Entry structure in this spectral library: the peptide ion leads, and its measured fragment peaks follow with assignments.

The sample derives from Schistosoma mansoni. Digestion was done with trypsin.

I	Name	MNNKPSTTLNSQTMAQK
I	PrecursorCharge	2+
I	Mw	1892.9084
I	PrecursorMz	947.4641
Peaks
mass=147.11, height=3 "y1"
mass=184.11, height=2
mass=198.12, height=2
mass=198.83, height=2
mass=198.84, height=6
mass=201.07, height=3
mass=204.09, height=2
mass=209.09, height=9
mass=216.10, height=2 "int(SQ)"
mass=226.12, height=19
mass=229.06, height=3 "b2-NH3"
mass=229.09, height=3 "int(NN)"
mass=238.31, height=2
mass=240.13, height=2
mass=243.15, height=16 "int(NK)"
mass=246.09, height=21 "b2"
mass=257.16, height=3 "y2-H2O"
mass=258.14, height=7 "y2-NH3"
mass=275.17, height=4 "y2"
mass=322.15, height=2
mass=323.14, height=14
mass=340.16, height=6
mass=343.11, height=2 "b3-NH3"
mass=346.21, height=7 "y3"
mass=350.15, height=2
mass=360.13, height=9 "b3"
mass=368.16, height=4
mass=370.76, height=2
mass=400.56, height=2
mass=454.18, height=12
mass=471.20, height=3 "b4-NH3"
mass=477.25, height=7 "y4"
mass=488.23, height=2 "b4"
mass=578.30, height=7 "y5"
mass=661.80, height=2
mass=688.29, height=2
mass=691.29, height=2
mass=748.06, height=2
mass=792.30, height=6
mass=793.39, height=9 "y7"
mass=797.40, height=7
mass=820.39, height=7
mass=862.48, height=2
mass=875.45, height=3
mass=892.55, height=2
mass=894.82, height=2
mass=907.43, height=8 "y8"
mass=931.36, height=2
mass=936.27, height=2
mass=938.57, height=2
mass=1033.56, height=3
mass=1061.63, height=2
mass=1121.56, height=2 "y10"
mass=1127.27, height=2
mass=1132.53, height=3
mass=1145.52, height=2
mass=1147.95, height=2
mass=1222.62, height=3 "y11"
mass=1233.59, height=3
mass=1310.63, height=3
mass=1388.68, height=4 "y13-H2O"
mass=1389.67, height=6 "y13-NH3"
mass=1406.70, height=100 "y13"
mass=1875.61, height=3
Assignment confidence: 99%

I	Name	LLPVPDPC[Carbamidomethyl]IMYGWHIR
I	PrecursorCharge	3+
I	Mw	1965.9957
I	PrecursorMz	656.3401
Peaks
mass=136.07, height=26 "Imm-Y"
mass=155.08, height=5
mass=155.28, height=3
mass=159.09, height=10 "Imm-W"
mass=169.13, height=79 "int(PV-CO)"
mass=170.62, height=3
mass=175.12, height=15 "y1"
mass=183.26, height=3
mass=184.54, height=3
mass=185.09, height=17 "int(PD-CO)"
mass=187.14, height=4
mass=197.13, height=19 "int(PV)"
mass=198.78, height=32
mass=199.18, height=29 "a2"
mass=200.24, height=4
mass=201.12, height=5
mass=207.11, height=3
mass=213.09, height=9 "int(PD)"
mass=226.12, height=4
mass=227.17, height=7 "b2"
mass=238.31, height=4
mass=258.09, height=25 "int(PC[Carbamidomethyl])"
mass=274.12, height=4 "int(C[Carbamidomethyl]I)"
mass=288.20, height=5 "y2"
mass=303.52, height=5
mass=312.16, height=4 "int(VPD)"
mass=337.76, height=4
mass=343.18, height=4
mass=355.84, height=4
mass=371.18, height=10 "int(PC[Carbamidomethyl]I)"
mass=409.21, height=7 "int(PVPD)"
mass=451.54, height=4
mass=470.18, height=6
mass=611.34, height=5 "y4"
mass=668.36, height=39 "y5"
mass=728.27, height=6
mass=773.43, height=43
mass=831.43, height=49 "y6"
mass=893.42, height=21
mass=907.30, height=7
mass=962.47, height=100 "y7"
mass=964.48, height=11
mass=1027.64, height=7
mass=1075.55, height=40 "y8"
mass=1332.62, height=68 "y10"
mass=1473.26, height=9
mass=1607.29, height=10
Assignment confidence: 99%

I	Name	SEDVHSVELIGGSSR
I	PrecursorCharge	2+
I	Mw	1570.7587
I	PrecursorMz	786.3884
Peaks
mass=110.07, height=27 "Imm-H"
mass=112.09, height=1 "Imm-R-NH3"
mass=136.08, height=1
mass=158.09, height=2 "y1-NH3"
mass=159.11, height=1 "int(SV-CO)"
mass=175.12, height=10 "y1"
mass=187.11, height=4 "int(SV)"
mass=189.09, height=3 "a2"
mass=209.14, height=1 "int(VH-CO)"
mass=217.08, height=6 "b2"
mass=220.11, height=2
mass=225.10, height=5 "int(HS)"
mass=237.13, height=6 "int(VH)"
mass=245.08, height=1 "int(ED)"
mass=246.16, height=3
mass=272.09, height=3
mass=272.17, height=28
mass=303.50, height=1
mass=306.16, height=2 "int(VHS-H2O)"
mass=311.17, height=1
mass=324.17, height=3 "int(VHS)"
mass=332.11, height=29 "b3"
mass=403.18, height=4 "a4"
mass=406.20, height=2 "y4"
mass=424.15, height=1
mass=431.18, height=1 "b4"
mass=446.20, height=2 "y5-NH3"
mass=453.21, height=2 "int(HSVE)"
mass=463.23, height=15 "y5"
mass=523.22, height=1
mass=530.16, height=1
mass=540.24, height=10 "a5"
mass=550.23, height=1 "b5-H2O"
mass=559.28, height=1 "y6-NH3"
mass=566.30, height=1
mass=568.24, height=11 "b5"
mass=576.31, height=12 "y6"
mass=599.30, height=2
mass=627.27, height=1 "a6"
mass=637.26, height=5 "b6-H2O"
mass=655.27, height=9 "b6"
mass=689.39, height=18 "y7"
mass=736.33, height=5 "b7-H2O"
mass=754.33, height=2 "b7"
mass=801.42, height=1
mass=818.44, height=35 "y8"
mass=865.36, height=1
mass=883.38, height=7 "b8"
mass=916.41, height=1
mass=917.51, height=29 "y9"
mass=986.52, height=8 "y10-H2O"
mass=996.46, height=2 "b9"
mass=1004.54, height=100 "y10"
mass=1020.46, height=2
mass=1091.37, height=1
mass=1123.58, height=6 "y11-H2O"
mass=1141.59, height=65 "y11"
mass=1183.52, height=6
mass=1300.61, height=27
mass=1606.79, height=2
mass=1607.11, height=4
mass=1607.32, height=2
mass=1614.90, height=1
Assignment confidence: 99%

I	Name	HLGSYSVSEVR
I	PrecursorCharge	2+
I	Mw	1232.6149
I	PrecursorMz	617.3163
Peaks
mass=86.10, height=10 "Imm-L/I"
mass=110.07, height=53 "Imm-H"
mass=129.10, height=8
mass=130.09, height=3
mass=136.08, height=3 "Imm-Y"
mass=138.07, height=5
mass=147.11, height=3
mass=158.09, height=1 "y1-NH3"
mass=175.12, height=8 "y1"
mass=178.13, height=6
mass=182.66, height=1
mass=199.77, height=3
mass=206.13, height=2
mass=223.16, height=38 "a2"
mass=227.10, height=1
mass=251.15, height=24 "b2"
mass=274.19, height=9 "y2"
mass=290.16, height=4 "b3-H2O"
mass=301.19, height=1
mass=403.76, height=2
mass=462.64, height=1
mass=490.26, height=1 "y4"
mass=589.34, height=1 "y5"
mass=591.33, height=2
mass=664.33, height=2
mass=676.36, height=6 "y6"
mass=690.39, height=1
mass=764.34, height=1
mass=791.65, height=1
mass=839.43, height=2 "y7"
mass=926.46, height=4 "y8"
mass=965.47, height=4 "y9-H2O"
mass=983.48, height=100 "y9"
mass=1046.74, height=2
mass=1078.55, height=1 "y10-H2O"
mass=1096.56, height=34 "y10"
Assignment confidence: 99%